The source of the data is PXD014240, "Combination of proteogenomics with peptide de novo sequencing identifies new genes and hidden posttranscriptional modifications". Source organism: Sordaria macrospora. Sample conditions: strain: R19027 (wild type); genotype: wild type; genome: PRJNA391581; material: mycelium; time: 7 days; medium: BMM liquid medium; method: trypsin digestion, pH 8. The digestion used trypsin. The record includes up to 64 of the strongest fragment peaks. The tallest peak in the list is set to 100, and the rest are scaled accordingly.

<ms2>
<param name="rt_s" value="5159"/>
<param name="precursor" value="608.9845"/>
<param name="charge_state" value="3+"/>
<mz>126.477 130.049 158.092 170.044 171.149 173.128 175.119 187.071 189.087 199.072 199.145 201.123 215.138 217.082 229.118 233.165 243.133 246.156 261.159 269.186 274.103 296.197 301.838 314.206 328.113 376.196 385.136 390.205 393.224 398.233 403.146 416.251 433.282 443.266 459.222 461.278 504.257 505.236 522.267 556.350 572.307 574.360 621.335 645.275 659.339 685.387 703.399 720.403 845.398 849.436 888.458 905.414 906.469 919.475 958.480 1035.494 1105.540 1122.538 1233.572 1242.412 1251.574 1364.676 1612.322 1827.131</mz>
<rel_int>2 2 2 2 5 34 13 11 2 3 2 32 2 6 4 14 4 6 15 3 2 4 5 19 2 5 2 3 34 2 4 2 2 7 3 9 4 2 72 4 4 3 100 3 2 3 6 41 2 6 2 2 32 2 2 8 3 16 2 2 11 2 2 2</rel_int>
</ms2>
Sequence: SLLFLESEGEVVEFAR
Certainty: firm, 99%
Runners-up: none found
Molecular formula: C83H129N19O27 | Precursor mass error: +0.6 ppm | Share of listed intensity explained: 90% | Protein: CSN8/PSMD8/EIF3K domain-containing protein (SMACR_03534, A0A8S9A2V4) | Neutral mass: 1823.932 Da
Peak identities:
  158.09 y1-NH3
  171.15 internal VV-CO
  173.13 a2
  175.12 y1
  187.07 internal EG
  189.09 internal ES-CO
  199.07 internal ES-H2O
  199.15 internal VV
  201.12 b2
  215.14 internal LE-CO
  217.08 internal ES
  229.12 internal EV
  233.17 internal LF-CO
  243.13 internal LE
  246.16 y2
  261.16 internal LF
  274.10 internal SEG
  296.20 b3-H2O
  314.21 b3
  376.20 y3-NH3
  393.22 y3
  403.15 internal ESEG
  433.28 a4
  443.27 b4-H2O
  461.28 b4
  504.26 y4-H2O
  505.24 y4-NH3
  522.27 y4
  556.35 b5-H2O
  574.36 b5
  621.34 y5
  685.39 b6-H2O
  703.40 b6
  720.40 y6
  888.46 y8-H2O
  906.47 y8
  919.48 b8
  958.48 b9-H2O
  1105.54 b10
  1122.54 y10
  1233.57 y11-H2O
  1251.57 y11
  1364.68 y12